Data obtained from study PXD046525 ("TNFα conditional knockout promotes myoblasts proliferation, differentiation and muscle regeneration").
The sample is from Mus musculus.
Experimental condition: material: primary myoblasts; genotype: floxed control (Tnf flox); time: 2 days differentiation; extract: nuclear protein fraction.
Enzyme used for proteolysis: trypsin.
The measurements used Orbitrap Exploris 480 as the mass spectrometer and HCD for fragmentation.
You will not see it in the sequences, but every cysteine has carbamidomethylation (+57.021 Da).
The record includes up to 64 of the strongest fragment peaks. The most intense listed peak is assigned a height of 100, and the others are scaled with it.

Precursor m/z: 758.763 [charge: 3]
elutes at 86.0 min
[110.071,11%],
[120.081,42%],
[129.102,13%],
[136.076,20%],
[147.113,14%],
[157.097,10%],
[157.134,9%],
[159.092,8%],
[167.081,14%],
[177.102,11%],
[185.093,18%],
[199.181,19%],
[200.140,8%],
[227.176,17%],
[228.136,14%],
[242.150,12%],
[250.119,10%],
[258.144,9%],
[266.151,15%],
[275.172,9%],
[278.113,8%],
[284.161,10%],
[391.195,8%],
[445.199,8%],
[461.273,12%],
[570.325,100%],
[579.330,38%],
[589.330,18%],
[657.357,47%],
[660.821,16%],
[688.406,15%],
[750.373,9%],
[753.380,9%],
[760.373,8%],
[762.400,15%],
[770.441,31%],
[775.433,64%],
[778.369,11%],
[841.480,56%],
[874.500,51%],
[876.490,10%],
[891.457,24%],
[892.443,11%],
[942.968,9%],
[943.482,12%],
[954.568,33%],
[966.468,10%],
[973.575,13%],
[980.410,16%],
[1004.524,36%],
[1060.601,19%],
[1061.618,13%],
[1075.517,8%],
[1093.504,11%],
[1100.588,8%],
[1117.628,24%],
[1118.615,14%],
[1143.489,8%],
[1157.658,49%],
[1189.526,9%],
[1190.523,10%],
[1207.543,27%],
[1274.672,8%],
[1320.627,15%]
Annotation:
y1: 147.113
y2: 275.172
y4: 461.273
y5: 589.330
y6: 688.406
y7: 775.433
y8: 874.500
y9: 973.575
y10: 1060.601
y11: 1157.658
y11(2+): 579.330
b2: 227.176
b7: 762.400
b9: 1004.524
y1-18: 129.102
y2-17: 258.144
y11-18(2+): 570.325
a2: 199.181
int(PS-28): 157.097
int(PS-18): 167.081
int(PS): 185.093
int(VQ-28): 200.140
int(VQ): 228.136
int(PSV-18): 266.151
int(PSV): 284.161
imm(Y): 136.076
ID: LLLGYSDIEIPSVVSVQSVQK (prob. 99%)
PTMs: none
Molecular formula: C103H172N24O33
Theoretical neutral mass: 2273.2519 Da
Protein match: Zinc finger and BTB domain-containing protein 20 (Zbtb20, Q8K0L9)
Protein positions: 133-153
Observed mass: 2273.267 Da
Residues whose order the peaks leave open: L3-D7, I8-E9, S18-V19